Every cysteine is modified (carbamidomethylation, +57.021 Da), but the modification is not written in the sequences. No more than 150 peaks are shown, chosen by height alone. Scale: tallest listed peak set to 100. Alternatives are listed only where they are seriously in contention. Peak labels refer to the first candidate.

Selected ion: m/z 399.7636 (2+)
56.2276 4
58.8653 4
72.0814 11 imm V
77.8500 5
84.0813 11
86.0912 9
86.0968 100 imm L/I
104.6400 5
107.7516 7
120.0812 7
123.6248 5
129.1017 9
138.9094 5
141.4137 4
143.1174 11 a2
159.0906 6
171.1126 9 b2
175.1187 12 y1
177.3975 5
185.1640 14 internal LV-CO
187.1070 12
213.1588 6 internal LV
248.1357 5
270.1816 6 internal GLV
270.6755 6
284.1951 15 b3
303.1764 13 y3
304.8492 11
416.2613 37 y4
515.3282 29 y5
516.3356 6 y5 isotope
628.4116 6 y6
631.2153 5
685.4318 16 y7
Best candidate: LGLVIAGR (confident)
Mods: none
Precursor error: +0.4 ppm
Cleavages seen: 6 of 7
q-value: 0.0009
Protein match: Nephrocystin 3-like N-terminal domain-containing protein (ASPBRDRAFT_211648, A0A1L9U3L0)
Residues: 1750-1757
Neutral mass: 797.513 Da
Order taken from the database: A6-G7

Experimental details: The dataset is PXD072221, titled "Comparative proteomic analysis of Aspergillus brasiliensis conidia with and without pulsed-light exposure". Species of origin: Aspergillus brasiliensis CBS 101740. Experimental condition: strain: CBS 101740; material: conidia; treatment: untreated control; dose: 0 J/cm2. Peptides were produced with trypsin as the protease. The instrument in this experiment was Q Exactive HF.